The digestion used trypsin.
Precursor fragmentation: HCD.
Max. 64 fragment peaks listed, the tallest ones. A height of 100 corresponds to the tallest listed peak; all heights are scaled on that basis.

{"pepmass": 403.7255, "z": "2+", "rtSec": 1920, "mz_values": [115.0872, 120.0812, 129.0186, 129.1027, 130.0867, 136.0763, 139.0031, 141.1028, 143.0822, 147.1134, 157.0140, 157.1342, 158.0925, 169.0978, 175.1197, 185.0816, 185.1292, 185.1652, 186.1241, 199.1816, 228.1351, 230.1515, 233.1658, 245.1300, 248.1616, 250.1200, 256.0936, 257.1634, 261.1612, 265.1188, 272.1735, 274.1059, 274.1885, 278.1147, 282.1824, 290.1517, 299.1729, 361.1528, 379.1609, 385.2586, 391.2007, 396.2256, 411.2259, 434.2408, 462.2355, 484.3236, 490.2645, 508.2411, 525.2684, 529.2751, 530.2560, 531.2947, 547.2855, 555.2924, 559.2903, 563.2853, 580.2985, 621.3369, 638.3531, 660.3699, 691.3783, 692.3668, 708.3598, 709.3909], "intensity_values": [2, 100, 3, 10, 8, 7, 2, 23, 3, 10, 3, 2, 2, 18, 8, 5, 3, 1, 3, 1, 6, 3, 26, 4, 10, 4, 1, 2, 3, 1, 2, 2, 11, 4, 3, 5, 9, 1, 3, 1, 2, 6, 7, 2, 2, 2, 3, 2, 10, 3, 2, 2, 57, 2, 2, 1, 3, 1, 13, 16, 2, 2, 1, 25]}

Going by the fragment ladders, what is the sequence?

A neutral mass of 805.436 Da follows from the precursor at m/z 403.7255 with charge 2+.

Stepping through the y ions from the C-terminus, beginning from water plus a proton (19.018):
y1 147.1134: +128.0956 = K
y2 248.1616: +101.0482 = T
y3 411.2259: +163.0643 = Y
y4 525.2684: +114.0425 = N
y5 638.3531: +113.0847 = L/I
y6 709.3909: +71.0378 = A
Mass difference, last y ion to MH+: 97.05 = P

b ladder from the N-terminus, baseline proton = 1.007:
b2 169.0978: +168.0905 = a gap that may be A + P (this step gives no order)
b3 282.1824: +113.0846 = L/I
b4 396.2256: +114.0432 = N
b5 559.2903: +163.0647 = Y
End of the b ladder to MH+ - H2O: 229.14 = a gap that may be K + T (this step gives no order)

The matching sequence is PAINYTK, which has a calculated mass of 805.433 Da. The masses do not tell L from I, so that choice is not read from the ladders.

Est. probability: 0.99
Peak identities:
129.1027: y1-H2O
130.0867: y1-NH3
136.0763: imm(Y)
141.1028: a2
147.1134: y1
169.0978: b2
230.1515: y2-H2O
248.1616: y2
282.1824: b3
299.1729: internal-AIN
361.1528: internal-NYT-H2O
379.1609: internal-NYT
391.2007: internal-INY
396.2256: b4
411.2259: y3
462.2355: internal-AINY
508.2411: y4-NH3
525.2684: y4
531.2947: a5
559.2903: b5
638.3531: y5
691.3783: y6-H2O
692.3668: y6-NH3
709.3909: y6